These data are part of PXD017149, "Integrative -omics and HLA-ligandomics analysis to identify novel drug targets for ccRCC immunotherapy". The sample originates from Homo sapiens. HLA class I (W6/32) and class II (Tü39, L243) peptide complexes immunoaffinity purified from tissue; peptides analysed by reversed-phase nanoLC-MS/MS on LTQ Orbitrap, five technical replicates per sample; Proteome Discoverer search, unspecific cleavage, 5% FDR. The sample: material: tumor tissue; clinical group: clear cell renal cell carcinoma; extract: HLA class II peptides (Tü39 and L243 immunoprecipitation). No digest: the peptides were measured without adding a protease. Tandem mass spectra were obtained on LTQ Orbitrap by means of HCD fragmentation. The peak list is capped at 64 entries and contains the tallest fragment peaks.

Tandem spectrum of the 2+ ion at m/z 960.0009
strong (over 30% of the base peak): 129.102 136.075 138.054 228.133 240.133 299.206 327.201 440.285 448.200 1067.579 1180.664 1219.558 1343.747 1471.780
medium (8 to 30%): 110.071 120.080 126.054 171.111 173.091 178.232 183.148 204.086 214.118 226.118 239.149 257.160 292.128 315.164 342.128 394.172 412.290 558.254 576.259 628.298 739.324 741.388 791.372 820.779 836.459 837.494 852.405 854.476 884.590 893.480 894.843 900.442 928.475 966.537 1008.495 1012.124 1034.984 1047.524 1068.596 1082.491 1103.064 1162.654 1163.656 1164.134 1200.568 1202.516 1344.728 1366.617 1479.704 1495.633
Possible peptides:
* IGGVILFHETLYQKADD (99%)
Elemental formula: C88H135N21O27 | Error: +1.9 ppm | Cleavages seen: 13 of 16 | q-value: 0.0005 | Measured neutral mass: 1917.987 Da | Order taken from the database: I1-G2, K14-D16
Explained peaks: imm. H (110.071); imm. F (120.080); imm. Y (136.075); b2 (171.111); int. GGV (214.118); b3 (228.133); int. QK (257.160); int. YQ (292.128); a4 (299.206); int. KAD (315.164); b4 (327.201); a5 (412.290); b5 (440.285); y4 (448.200); y5-H2O (558.254); y5 (576.259); y6 (739.324); b8 (837.494); y7 (852.405); b16++ (893.480); b9 (966.537); b10 (1067.579); y9 (1082.491); b11-H2O (1162.654); b11-H2O isotope (1163.656); b11 (1180.664); y10-NH3 (1202.516); y10 (1219.558); y11 (1366.617); b13 (1471.780); y12 (1479.704)